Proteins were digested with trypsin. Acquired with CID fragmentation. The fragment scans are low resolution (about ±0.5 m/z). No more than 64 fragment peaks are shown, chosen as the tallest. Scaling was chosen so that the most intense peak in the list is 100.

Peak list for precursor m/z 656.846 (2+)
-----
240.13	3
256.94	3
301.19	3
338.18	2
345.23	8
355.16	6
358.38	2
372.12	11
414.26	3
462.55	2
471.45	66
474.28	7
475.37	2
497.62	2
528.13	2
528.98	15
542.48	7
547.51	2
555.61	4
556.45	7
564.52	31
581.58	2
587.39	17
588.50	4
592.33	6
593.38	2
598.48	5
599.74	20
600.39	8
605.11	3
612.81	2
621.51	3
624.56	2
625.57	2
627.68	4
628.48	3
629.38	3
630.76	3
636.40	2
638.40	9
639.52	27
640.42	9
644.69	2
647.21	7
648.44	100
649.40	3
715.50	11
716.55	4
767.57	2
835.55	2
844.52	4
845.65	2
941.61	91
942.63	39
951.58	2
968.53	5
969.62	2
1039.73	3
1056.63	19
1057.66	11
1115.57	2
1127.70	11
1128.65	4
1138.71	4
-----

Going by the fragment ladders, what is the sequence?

Since the precursor at m/z 656.846 has charge 2+, its neutral mass is 1311.677 Da.

From a start of water plus a proton (19.018), the y ions read from the C-terminal end:
y(n) 345.23: +326.21 = a mass that would fit Y + Y
y(n) 474.28: +129.05 = E
y(n) 587.39: +113.11 = L/I
y(n) 715.50: +128.11 = K/Q
y(n) 844.52: +129.02 = E
y(n) 941.61: +97.09 = P
y(n) 1056.63: +115.02 = D
y(n) 1127.70: +71.07 = A
From the final y ion to the full peptide (MH+): 184.98 = a gap, perhaps A + N, or G + K/Q

The b-ion series, read from the N-terminus, with a start of 1.007 (one proton):
b(n) 372.12: +371.11 = a gap (residues unknown)
b(n) 968.53: +596.41 = a gap (residues unknown)
b(n) 1138.71: +170.18 = a gap, perhaps A + V, or G + L/I
Difference between MH+ less water and the last b ion: 155.96 = R

Partial sequence: {184.98}ADPE(K/Q)LE{170.18}R. I and L are not distinguished.

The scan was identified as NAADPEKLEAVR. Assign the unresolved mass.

Gap 184.98 -> NA (185.080)
Gap 170.18 -> AV (170.106)
Its calculated mass is 1311.678 Da, and the precursor gives 1311.677.

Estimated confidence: confident, 99%
Peak labels: 240.13 b3-NH3 | 345.23 y3 | 355.16 b4-NH3 | 358.38 y6 2+ | 372.12 b4 | 471.45 y8 2+ | 474.28 y4 | 475.37 y4 M+1 | 528.98 y9 2+ | 564.52 y10 2+ | 587.39 y5 | 588.50 y5 M+1 | 599.74 y11 2+ | 715.50 y6 | 716.55 y6 M+1 | 844.52 y7 | 845.65 y7 M+1 | 941.61 y8 | 942.63 y8 M+1 | 951.58 b9-NH3 | 968.53 b9 | 969.62 b9 M+1 | 1056.63 y9 | 1057.66 y9 M+1 | 1127.70 y10 | 1128.65 y10 M+1 | 1138.71 b11